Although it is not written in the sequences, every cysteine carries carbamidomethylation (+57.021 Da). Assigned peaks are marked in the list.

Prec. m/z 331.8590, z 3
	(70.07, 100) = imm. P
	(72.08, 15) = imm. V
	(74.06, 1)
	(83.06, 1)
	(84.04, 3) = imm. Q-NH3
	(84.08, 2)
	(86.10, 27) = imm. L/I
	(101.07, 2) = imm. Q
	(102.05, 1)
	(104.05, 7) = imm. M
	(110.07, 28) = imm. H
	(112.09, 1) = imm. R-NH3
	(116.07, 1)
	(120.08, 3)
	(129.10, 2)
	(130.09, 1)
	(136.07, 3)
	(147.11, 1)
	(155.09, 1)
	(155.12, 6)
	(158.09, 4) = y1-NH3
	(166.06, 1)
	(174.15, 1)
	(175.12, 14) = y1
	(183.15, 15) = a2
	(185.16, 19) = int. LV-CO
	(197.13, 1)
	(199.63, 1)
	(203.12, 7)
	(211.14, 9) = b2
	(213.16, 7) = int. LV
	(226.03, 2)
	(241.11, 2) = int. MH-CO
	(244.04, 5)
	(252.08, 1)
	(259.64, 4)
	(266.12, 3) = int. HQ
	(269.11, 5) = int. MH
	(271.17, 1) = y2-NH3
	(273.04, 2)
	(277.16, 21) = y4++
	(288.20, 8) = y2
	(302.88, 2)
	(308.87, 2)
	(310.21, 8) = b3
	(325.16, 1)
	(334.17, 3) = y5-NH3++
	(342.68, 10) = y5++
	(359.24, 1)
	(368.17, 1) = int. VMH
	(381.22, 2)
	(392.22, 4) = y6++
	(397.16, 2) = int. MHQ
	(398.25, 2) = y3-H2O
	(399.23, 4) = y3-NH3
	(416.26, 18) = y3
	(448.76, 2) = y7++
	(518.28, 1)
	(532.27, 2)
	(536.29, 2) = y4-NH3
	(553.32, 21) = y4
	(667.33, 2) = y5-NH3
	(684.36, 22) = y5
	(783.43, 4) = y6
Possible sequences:
* PLVMHQLR (very high, 99%)
Formula: C44H76N14O10S
Calculated mass: 992.5590 Da
Mass error: -3.8 ppm
Matched intensity: 87%
Bonds covered: 7 of 7
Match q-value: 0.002
Observed mass: 992.555 Da
Termini: one end was not made by the enzyme
Stretches of unproven order: none

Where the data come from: The sample was taken from Mus musculus. Heart lysates in RIPA buffer immunoprecipitated with anti-DBT, anti-MCCA or IgG on protein G beads; tryptic peptides analysed label-free by nanoLC C18 on Q Exactive HF, positive ESI, data-dependent acquisition. Recorded for this sample: genotype: wild type; treatment: anti-DBT antibody pull-down. The proteins had been digested by trypsin. Fragmentation = HCD.